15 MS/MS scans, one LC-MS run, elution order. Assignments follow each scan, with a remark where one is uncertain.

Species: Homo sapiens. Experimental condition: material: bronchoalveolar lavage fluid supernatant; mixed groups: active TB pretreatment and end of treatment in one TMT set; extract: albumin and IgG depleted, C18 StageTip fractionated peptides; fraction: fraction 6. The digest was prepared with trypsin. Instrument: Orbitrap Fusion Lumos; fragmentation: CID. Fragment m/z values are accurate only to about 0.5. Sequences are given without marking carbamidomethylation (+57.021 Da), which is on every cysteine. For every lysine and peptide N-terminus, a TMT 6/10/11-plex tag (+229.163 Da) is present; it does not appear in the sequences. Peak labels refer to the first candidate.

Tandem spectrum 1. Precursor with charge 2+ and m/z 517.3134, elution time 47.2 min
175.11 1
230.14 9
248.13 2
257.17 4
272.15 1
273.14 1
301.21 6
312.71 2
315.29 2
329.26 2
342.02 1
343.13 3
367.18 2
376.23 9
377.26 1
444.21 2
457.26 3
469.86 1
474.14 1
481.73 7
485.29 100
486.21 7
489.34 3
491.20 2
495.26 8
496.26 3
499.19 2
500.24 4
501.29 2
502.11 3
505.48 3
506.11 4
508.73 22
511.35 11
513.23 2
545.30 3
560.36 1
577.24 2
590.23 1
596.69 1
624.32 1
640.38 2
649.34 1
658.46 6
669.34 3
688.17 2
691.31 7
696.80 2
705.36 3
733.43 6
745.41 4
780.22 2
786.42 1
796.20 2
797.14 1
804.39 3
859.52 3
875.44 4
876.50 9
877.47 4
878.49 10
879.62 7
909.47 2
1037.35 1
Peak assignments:
ion	m/z
a1	315.29
b1	343.13
y3	376.23
y3 13C	377.26
b2	444.21
y4	489.34
b3	545.30
b4	658.46
y6	691.31
b5	745.41
b6	859.52
Assignment: LTTLSNR 0.99
Bond coverage: 6 of 6; Measured neutral mass: 1032.612 Da

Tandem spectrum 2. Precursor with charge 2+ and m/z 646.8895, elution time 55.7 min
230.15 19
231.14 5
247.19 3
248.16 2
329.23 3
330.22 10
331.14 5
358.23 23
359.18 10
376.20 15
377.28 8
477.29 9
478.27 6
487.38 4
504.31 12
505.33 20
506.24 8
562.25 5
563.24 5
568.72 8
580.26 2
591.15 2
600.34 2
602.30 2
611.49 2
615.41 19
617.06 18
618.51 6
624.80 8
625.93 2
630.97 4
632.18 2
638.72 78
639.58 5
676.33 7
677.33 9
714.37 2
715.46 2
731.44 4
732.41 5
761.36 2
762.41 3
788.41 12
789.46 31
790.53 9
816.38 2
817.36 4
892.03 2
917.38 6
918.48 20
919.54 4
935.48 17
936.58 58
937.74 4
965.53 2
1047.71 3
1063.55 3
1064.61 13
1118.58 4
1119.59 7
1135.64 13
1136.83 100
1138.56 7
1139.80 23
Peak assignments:
ion	m/z
a1	330.22
b1	358.23
y1	376.20
a2	477.29
y2	504.31
b2	505.33
b2 13C	506.24
b3	562.25
y3-NH3	600.34
p-NH3 2+	638.72
b4	676.33
y4-NH3	714.37
y4	731.44
y5	788.41
b5	789.46
b5 13C	790.53
b6	917.38
y6-NH3	918.48
y6-NH3 13C	919.54
y6	935.48
Assignment: QFGNLQK 0.99
Bond coverage: 6 of 6; Measured neutral mass: 1291.764 Da

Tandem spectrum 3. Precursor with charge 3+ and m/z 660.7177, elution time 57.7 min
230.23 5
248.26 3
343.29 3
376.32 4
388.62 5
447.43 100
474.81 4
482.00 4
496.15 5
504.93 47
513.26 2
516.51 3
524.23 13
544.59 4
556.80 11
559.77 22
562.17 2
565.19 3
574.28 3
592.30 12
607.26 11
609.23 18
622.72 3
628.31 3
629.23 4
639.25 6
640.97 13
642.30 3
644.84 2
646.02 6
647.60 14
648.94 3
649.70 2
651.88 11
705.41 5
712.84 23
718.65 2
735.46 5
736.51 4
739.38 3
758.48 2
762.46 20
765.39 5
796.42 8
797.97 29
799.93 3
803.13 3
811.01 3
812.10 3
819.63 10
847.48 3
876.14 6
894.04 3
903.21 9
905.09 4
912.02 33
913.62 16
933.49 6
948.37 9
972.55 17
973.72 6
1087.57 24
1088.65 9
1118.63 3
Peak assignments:
ion	m/z
b1	343.29
y1	376.32
y3 2+	447.43
y4 2+	504.93
b5	758.48
y9 2+	762.46
b10 2+	803.13
y10 2+	819.63
b7	972.55
b7 13C	973.72
b8	1087.57
b8 13C	1088.65
Assignment: INSITVDN[Deamidated]CKK 0.99
Bond coverage: 6 of 10; Measured neutral mass: 1979.131 Da

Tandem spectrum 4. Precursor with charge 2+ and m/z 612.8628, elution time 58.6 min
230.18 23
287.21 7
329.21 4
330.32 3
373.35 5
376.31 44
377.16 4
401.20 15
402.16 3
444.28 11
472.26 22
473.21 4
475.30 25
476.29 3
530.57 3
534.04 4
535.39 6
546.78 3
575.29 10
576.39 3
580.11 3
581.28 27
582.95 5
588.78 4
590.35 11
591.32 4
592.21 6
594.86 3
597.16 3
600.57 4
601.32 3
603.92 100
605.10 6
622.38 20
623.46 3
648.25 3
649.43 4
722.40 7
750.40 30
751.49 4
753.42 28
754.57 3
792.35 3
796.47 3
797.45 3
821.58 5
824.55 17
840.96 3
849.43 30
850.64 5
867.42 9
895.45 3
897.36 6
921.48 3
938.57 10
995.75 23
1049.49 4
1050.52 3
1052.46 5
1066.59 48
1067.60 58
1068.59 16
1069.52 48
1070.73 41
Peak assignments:
ion	m/z
b1	287.21
a2	373.35
y1	376.31
y1 13C	377.16
b2	401.20
b2 13C	402.16
a3	444.28
b3	472.26
b3 13C	473.21
y2	475.30
y2 13C	476.29
a4	575.29
p-H2O 2+	603.92
y3	622.38
y3 13C	623.46
a5	722.40
b5	750.40
b5 13C	751.49
y4	753.42
y4 13C	754.57
y5	824.55
b6	849.43
y6-NH3	921.48
y6	938.57
Assignment: GNAMFVK 0.99
Bond coverage: 6 of 6; Measured neutral mass: 1223.711 Da

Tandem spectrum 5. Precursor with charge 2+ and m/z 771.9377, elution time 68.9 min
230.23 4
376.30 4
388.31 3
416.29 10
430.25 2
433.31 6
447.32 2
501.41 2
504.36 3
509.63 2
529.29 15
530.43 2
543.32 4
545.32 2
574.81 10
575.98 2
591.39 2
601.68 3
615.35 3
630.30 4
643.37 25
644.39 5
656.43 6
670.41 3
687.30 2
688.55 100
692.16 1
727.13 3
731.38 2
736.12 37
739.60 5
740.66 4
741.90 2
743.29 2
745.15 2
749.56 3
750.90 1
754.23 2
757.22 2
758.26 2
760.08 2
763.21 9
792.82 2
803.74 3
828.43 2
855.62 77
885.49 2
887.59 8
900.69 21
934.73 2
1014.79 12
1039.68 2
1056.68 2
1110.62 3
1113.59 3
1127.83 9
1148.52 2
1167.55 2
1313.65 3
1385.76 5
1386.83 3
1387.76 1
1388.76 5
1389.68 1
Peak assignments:
ion	m/z
y1	376.30
a1	388.31
b1	416.29
y2	504.36
b2	529.29
b2 13C	530.43
b3	643.37
b3 13C	644.39
y4-H2O	670.41
y4	688.55
p-H2O 2+	763.21
y5	803.74
b5	855.62
y6	900.69
b6-H2O	934.73
y7	1014.79
b7	1039.68
y8-NH3	1110.62
y8	1127.83
Assignment: WLNPDPSQK 0.99
Bond coverage: 7 of 8; Measured neutral mass: 1541.861 Da

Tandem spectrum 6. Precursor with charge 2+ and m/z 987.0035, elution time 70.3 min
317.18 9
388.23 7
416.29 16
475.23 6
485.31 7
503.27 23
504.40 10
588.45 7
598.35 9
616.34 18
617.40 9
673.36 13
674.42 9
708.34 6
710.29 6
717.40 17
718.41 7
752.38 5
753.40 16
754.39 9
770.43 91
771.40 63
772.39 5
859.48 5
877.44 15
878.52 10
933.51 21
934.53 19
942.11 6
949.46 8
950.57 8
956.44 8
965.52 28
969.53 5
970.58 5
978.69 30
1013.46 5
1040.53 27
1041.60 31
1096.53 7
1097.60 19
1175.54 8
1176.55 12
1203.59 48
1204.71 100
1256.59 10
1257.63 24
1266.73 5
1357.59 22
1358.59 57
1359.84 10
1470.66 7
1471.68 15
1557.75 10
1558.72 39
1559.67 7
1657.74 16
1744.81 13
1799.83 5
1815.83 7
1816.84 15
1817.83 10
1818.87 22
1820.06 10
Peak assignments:
ion	m/z
b1	317.18
b2	416.29
y4	475.23
b3-H2O	485.31
b3	503.27
b3 13C	504.40
a4	588.45
b4-H2O	598.35
b4	616.34
b4 13C	617.40
y6	673.36
b5	717.40
b5 13C	718.41
y7-H2O	752.38
y7-NH3	753.40
y7-NH3 13C	754.39
y7	770.43
b6-H2O	859.48
b6	877.44
b6 13C	878.52
y8	933.51
b7	1040.53
y9	1096.53
a8	1175.54
b8	1203.59
y10	1256.59
y11	1357.59
y12	1470.66
y13	1557.75
Assignment: SVSITCYYPPTSVNR 0.99
Bond coverage: 10 of 14; Measured neutral mass: 1971.992 Da

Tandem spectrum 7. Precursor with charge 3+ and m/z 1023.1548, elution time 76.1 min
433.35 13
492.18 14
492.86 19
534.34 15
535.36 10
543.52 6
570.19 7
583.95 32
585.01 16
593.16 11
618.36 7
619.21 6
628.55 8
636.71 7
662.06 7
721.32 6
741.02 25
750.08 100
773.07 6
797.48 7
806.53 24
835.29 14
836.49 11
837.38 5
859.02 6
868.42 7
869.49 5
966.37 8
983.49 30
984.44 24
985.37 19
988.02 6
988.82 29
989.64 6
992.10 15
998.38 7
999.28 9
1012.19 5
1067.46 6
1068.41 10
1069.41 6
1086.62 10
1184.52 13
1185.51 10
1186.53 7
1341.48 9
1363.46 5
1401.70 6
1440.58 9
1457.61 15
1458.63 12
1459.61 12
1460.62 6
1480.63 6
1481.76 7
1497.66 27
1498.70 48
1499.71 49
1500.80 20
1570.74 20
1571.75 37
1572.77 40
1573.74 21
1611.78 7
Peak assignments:
ion	m/z
y2	433.35
y6 2+	492.18
y3	570.19
b3	618.36
b5	835.29
y5-H2O	868.42
y6-NH3	966.37
y6	983.49
y6 13C	984.44
y16 2+	992.10
b6	998.38
b7-H2O	1067.46
b7-NH3	1068.41
b7-NH3 13C	1069.41
b8	1184.52
b8 13C	1185.51
b11	1457.61
b11 13C	1458.63
y11-NH3	1480.63
y11-NH3 13C	1481.76
y11	1497.66
b12	1570.74
Assignment: DLCGCYSVSSVLPGCAEPW[Oxidation]NHGK 0.35
Measured neutral mass: 3066.443 Da

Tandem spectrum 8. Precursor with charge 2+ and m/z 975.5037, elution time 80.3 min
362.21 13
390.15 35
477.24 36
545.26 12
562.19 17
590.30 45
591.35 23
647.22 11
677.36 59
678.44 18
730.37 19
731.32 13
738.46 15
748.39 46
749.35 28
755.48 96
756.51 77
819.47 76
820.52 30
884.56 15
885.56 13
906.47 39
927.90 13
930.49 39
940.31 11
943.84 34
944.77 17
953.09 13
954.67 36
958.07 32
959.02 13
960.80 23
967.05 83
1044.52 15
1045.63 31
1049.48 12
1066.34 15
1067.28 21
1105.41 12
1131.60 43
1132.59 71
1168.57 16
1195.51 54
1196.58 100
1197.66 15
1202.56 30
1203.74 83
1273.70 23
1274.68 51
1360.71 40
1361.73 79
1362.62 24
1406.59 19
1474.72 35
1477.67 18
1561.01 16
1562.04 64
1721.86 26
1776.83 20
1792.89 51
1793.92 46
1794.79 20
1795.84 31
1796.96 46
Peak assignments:
ion	m/z
a1	362.21
b1	390.15
b2	477.24
y5	545.26
a3	562.19
b3	590.30
b3 13C	591.35
b4	677.36
b4 13C	678.44
b5-H2O	730.37
y7-NH3	738.46
b5	748.39
b5 13C	749.35
y7	755.48
b6	819.47
b6 13C	820.52
y8	884.56
b7	906.47
y9	1044.52
y10	1131.60
b9	1195.51
y11	1202.56
y12	1273.70
y13	1360.71
y15	1561.01
Assignment: CSLSAASCEPLASVLR 0.99
Bond coverage: 10 of 15; Measured neutral mass: 1948.993 Da

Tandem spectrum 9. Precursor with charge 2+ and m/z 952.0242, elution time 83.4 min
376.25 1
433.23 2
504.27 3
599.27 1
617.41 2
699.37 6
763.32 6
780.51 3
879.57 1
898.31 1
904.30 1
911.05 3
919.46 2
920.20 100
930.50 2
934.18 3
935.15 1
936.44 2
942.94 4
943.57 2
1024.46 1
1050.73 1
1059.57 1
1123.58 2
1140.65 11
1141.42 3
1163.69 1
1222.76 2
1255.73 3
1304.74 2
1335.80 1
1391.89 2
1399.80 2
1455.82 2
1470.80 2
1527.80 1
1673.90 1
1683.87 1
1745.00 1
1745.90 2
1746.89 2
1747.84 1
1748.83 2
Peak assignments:
ion	m/z
y1	376.25
y2	433.23
y3	504.27
y4	617.41
b5	763.32
y5	780.51
y6	879.57
p-H2O 2+	942.94
b8	1024.46
b9	1123.58
y9	1140.65
y10	1255.73
b12	1470.80
b13	1527.80
Assignment: AM[Oxidation]SLDGGFVYIAGK 0.99
Bond coverage: 8 of 13; Measured neutral mass: 1902.034 Da

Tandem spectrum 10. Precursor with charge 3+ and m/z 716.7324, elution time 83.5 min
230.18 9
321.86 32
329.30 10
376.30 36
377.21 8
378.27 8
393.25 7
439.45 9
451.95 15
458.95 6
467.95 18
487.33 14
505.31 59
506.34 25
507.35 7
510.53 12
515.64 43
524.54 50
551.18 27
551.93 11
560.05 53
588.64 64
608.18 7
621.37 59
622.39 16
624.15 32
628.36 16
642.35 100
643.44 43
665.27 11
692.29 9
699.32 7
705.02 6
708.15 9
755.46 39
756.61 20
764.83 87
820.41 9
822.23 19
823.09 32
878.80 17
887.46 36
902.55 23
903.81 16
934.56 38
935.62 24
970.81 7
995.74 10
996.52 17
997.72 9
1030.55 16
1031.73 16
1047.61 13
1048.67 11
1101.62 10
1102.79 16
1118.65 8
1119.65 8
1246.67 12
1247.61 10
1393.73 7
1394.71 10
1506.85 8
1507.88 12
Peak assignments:
ion	m/z
y3 2+	321.86
y1	376.30
y1 13C	377.21
y4 2+	378.27
b1	393.25
b7 2+	439.45
y5 2+	451.95
b8-H2O 2+	458.95
b8 2+	467.95
y2-H2O or y6 2+	487.33
y2	505.31
b9-H2O 2+ or y7 2+	515.64
b9 2+	524.54
b10 2+	560.05
b11 2+	588.64
y9 2+	608.18
b3	621.37
b3 13C	622.39
b12 2+	624.15
y3	642.35
y3 13C	643.44
y11 2+	665.27
y4	755.46
y4 13C	756.61
y14 2+	764.83
b6	820.41
y15 2+ or b15 2+	822.23
y16 2+	878.80
b16 2+	887.46
y5	902.55
b8	934.56
b8 13C	935.62
y7	1030.55
b9	1047.61
y8	1101.62
b10	1118.65
b12	1246.67
b12 13C	1247.61
b13	1393.73
b14	1506.85
Assignment: YLN[Deamidated]AGAGGIAGAFIHEK 0.98
Bond coverage: 13 of 16; Measured neutral mass: 2147.175 Da

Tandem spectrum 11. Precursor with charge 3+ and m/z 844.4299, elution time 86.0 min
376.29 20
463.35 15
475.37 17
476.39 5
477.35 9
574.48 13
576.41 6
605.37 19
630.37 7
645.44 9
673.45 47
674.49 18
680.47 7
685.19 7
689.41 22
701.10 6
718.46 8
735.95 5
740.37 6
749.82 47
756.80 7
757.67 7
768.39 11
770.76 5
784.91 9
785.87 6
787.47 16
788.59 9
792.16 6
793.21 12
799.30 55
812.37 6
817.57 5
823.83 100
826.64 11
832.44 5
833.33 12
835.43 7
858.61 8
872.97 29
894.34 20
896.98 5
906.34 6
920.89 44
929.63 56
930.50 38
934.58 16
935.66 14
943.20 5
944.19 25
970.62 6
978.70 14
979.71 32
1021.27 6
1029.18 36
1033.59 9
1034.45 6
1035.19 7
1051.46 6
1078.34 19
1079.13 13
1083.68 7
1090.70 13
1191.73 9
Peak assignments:
ion	m/z
y1	376.29
y2	463.35
y3	576.41
b3	630.37
y4	673.45
y4 13C	674.49
b10 2+	749.82
y5	787.47
y5 13C	788.59
b11 2+	799.30
b13-H2O 2+ or b13-NH3 2+	920.89
b13 2+	929.63
y6	934.58
y7	1033.59
b16 2+	1078.34
Assignment: REDAGTYWCEVFNPISK as its M+1 isotope 0.95
Bond coverage: 8 of 16; Measured neutral mass: 2530.268 Da (M+1 peak)

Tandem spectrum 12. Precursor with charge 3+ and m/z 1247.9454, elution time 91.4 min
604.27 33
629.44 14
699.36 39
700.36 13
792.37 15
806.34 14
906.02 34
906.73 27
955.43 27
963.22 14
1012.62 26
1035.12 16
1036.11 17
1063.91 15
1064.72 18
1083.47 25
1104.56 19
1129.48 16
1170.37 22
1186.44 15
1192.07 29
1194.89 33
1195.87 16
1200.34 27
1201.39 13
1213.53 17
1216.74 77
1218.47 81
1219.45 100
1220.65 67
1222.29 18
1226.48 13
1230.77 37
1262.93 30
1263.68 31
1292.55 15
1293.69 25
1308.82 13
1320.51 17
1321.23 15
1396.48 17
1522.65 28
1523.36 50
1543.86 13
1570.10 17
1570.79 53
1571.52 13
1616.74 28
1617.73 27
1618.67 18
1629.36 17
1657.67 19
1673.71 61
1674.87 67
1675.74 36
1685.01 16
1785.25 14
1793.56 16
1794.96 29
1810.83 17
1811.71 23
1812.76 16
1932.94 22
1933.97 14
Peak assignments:
ion	m/z
y3	604.27
y5	806.34
y13 2+	906.02
b18 2+	1035.12
b19 2+	1063.91
y7	1129.48
b22-H2O 2+	1216.74
b10	1218.47
y20 2+	1262.93
y8	1292.55
y21 2+	1320.51
y25 2+	1522.65
b27 2+	1570.10
y26-H2O 2+	1570.79
y11	1616.74
y11 13C	1617.73
y12	1673.71
y12 13C	1674.87
y13	1810.83
y13 13C	1811.71
Assignment: SLGPNSCSAN[Deamidated]GPGLYLIHGPNLYCYSDVEK 0.40 / SLGPN[Deamidated]SCSANGPGLYLIHGPNLYCYSDVEK 0.25
Positional isomers that this scan does not fully resolve.
Measured neutral mass: 3740.814 Da

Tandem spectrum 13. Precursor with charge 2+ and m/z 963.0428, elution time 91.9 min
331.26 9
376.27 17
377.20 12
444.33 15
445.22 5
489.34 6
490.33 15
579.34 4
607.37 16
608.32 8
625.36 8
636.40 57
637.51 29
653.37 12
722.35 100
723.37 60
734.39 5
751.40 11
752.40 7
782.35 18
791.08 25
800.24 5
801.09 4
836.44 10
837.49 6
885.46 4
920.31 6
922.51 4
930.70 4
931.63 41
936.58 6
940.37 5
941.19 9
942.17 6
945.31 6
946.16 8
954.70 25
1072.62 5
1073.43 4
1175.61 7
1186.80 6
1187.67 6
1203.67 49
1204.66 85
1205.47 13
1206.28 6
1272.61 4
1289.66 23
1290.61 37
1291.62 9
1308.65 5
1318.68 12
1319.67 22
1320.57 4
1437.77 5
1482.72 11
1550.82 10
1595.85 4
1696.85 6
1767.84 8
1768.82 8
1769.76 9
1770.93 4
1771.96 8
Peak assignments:
ion	m/z
b1	331.26
y1	376.27
b2	444.33
b2 13C	445.22
y2	489.34
a3	579.34
b3	607.37
b3 13C	608.32
y3	636.40
y3 13C	637.51
b4	722.35
b4 13C	723.37
y4-NH3	734.39
y4	751.40
y4 13C	752.40
b5	836.44
b5 13C	837.49
y7-NH3	1072.62
y7-NH3 13C	1073.43
y8-NH3	1186.80
y8	1203.67
b9-NH3	1272.61
b9	1289.66
y9	1318.68
Assignment: TLYN[Deamidated]NQPIDFLK 0.98
Bond coverage: 9 of 11; Measured neutral mass: 1924.071 Da

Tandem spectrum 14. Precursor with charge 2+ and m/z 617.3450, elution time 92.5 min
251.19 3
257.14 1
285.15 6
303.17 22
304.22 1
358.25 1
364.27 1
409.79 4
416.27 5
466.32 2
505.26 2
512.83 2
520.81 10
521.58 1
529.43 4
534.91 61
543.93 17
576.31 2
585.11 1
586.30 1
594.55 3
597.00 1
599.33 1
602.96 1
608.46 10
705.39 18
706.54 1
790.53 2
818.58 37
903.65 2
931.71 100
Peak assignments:
ion	m/z
y2-H2O	285.15
y2	303.17
b1	358.25
y3	416.27
y4	529.43
b7 2+	534.91
p-H2O 2+	608.46
b4	705.39
b4 13C	706.54
b5	818.58
b6	931.71
Assignment: QFAEILHF 0.99
Bond coverage: 5 of 7; Measured neutral mass: 1232.675 Da

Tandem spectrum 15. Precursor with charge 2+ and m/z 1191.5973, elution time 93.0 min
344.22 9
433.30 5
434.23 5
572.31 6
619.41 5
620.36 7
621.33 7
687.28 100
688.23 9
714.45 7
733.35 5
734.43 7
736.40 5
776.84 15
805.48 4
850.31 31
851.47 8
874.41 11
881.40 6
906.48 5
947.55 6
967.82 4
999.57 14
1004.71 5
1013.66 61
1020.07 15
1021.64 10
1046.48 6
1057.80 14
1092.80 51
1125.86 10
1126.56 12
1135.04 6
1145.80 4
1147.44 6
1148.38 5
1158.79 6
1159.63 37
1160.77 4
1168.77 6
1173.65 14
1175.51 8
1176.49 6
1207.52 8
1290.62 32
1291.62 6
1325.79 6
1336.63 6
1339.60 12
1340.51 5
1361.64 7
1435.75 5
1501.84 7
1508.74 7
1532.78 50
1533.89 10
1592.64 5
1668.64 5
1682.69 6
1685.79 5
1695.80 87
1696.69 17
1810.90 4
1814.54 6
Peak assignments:
ion	m/z
b1	344.22
b3	572.31
b4	687.28
b4 13C	688.23
y4	714.45
b5	850.31
b5 13C	851.47
y5	874.41
b6	947.55
b13 2+	1013.66
y15 2+	1020.07
y6	1021.64
b7	1046.48
y7	1092.80
b15 2+	1125.86
a8	1147.44
b8	1175.51
b8 13C	1176.49
y8	1207.52
b9	1290.62
b9 13C	1291.62
y9	1336.63
b10	1361.64
y10	1435.75
b11	1508.74
y11	1532.78
y11 13C	1533.89
b12	1668.64
y12	1695.80
y12 13C	1696.69
y13	1810.90
Assignment: NPMDYPVEDAFCKPQL 0.99
Bond coverage: 13 of 15; Measured neutral mass: 2381.180 Da